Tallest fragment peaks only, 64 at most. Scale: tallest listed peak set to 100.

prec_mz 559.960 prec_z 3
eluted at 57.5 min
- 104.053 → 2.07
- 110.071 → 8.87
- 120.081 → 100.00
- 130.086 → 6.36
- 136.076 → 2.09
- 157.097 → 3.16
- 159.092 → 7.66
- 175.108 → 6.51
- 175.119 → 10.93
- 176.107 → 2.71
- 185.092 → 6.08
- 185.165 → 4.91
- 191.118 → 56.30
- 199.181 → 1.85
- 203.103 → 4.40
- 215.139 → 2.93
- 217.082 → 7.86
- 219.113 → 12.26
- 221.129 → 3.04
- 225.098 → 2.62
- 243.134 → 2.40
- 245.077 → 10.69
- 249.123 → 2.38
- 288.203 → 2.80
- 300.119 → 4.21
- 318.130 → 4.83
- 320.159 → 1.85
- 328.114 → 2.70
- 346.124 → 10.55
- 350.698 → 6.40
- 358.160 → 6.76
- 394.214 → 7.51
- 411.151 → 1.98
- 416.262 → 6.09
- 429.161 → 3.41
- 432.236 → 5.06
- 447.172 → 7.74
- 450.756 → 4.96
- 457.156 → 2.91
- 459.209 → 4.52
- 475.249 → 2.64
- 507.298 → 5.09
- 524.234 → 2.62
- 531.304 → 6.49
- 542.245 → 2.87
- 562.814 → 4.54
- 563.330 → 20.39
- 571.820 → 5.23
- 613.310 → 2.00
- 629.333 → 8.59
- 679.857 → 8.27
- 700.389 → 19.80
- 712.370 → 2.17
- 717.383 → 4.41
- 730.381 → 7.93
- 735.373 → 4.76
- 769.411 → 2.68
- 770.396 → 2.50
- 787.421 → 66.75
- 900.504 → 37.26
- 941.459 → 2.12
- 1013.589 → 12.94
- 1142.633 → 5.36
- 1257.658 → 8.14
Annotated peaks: imm(H) (110.071), imm(F) (120.081), internal TT-CO (175.108), y(1) (175.119), internal TT-H2O (185.092), a(2) (191.118), internal TT (203.103), internal EL-CO (215.139), internal TD (217.082), b(2) (219.113), internal FT-CO (221.129), internal SH (225.098), internal EL (243.134), internal DE (245.077), internal FT (249.123), y(2) (288.203), internal TTD-H2O (300.119), internal TTD (318.130), b(3) (320.159), internal TDE-H2O (328.114), internal TDE (346.124), y(5) 2+ (350.698), internal DEL (358.160), y(6) 2+ (394.214), y(3) (416.262), internal TTDE (447.172), y(7) 2+ (450.756), internal TDEL (459.209), y(8) 2+ (507.298), y(9)-H2O 2+ (562.814), y(4) (563.330), y(9) 2+ (571.820), y(10) 2+ (629.333), y(11) 2+ (679.857), y(5) (700.389), y(12) 2+ (730.381), y(6)-H2O (769.411), y(6)-NH3 (770.396), y(6) (787.421), y(7) (900.504), y(8) (1013.589), y(9) (1142.633), y(10) (1257.658)
Peptide call: AFTTDELISHFQLR
Est. probability: 99%
Formula: C76H116N20O23
Theoretical neutral mass: 1676.8522 Da
Cleavages seen: 12 of 13
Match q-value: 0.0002
Observed mass: 1676.858 Da

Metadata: The protein sample was treated with trypsin for digestion. For these spectra the fragmentation method was HCD.